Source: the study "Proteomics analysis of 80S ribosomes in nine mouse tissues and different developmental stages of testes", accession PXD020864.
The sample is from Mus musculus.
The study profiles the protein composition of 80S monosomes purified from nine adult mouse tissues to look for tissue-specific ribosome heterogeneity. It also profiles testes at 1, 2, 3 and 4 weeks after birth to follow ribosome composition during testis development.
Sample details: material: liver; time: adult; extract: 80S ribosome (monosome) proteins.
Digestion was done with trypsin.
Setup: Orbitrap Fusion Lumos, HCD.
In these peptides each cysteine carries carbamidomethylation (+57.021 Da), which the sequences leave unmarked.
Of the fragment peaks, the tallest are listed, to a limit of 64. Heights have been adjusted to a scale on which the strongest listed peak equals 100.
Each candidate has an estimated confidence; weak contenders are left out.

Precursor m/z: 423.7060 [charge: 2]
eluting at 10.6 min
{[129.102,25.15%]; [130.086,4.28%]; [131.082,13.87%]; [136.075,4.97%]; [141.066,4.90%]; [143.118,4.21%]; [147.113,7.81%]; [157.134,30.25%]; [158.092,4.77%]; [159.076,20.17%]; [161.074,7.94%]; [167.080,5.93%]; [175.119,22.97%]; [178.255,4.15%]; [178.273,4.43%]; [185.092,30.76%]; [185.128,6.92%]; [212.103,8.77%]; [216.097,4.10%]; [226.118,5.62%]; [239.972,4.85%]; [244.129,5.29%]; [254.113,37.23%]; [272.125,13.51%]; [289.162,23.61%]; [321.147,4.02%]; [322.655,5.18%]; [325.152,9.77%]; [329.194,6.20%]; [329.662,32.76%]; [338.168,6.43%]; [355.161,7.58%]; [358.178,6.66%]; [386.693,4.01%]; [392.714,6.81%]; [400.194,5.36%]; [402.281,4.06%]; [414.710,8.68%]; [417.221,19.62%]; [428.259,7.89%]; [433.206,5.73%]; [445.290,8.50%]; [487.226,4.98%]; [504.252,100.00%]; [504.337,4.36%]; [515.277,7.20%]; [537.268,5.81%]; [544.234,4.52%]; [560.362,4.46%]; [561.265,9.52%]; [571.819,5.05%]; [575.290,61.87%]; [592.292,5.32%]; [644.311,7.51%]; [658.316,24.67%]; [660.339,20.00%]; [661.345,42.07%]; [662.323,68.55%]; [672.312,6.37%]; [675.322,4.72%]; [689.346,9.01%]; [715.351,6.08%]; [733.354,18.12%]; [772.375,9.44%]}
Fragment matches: 131.082: int AS-CO, 141.066: int AS-H2O, 158.092: y1-NH3, 159.076: int AS, 167.080: b2-H2O, 175.119: y1, 185.092: b2, 216.097: int SQ, 244.129: a3, 254.113: b3-H2O, 272.125: b3, 289.162: y3, 322.655: y7-H2O++, 325.152: b4-H2O, 358.178: y8-H2O++, 400.194: y4-NH3, 417.221: y4, 487.226: y5-NH3, 504.252: y5, 575.290: y6, 644.311: y7-H2O, 662.323: y7, 715.351: y8-H2O, 733.354: y8
Shortlist:
1. [+42.0106]-AASASQGGR (confidence 99%)
Matched intensity: 57%; Bonds covered: 7 of 8; Protein match: Signal peptidase complex subunit 2 (Spcs2, Q9CYN2); Observed mass: 845.397 Da; Residues whose order the peaks leave open: none